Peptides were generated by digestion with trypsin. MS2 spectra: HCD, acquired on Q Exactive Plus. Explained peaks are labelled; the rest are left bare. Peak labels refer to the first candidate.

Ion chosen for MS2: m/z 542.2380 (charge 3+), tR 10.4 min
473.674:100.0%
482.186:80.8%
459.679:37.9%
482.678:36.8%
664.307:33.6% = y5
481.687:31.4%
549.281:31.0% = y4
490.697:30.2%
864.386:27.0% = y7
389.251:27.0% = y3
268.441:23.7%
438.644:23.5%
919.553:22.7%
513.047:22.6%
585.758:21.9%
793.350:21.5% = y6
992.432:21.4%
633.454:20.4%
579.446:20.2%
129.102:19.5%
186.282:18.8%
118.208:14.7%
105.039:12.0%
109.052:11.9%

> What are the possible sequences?
M(+15.99)NNEKQAEDC(+57.02)ITR
How sure: 99%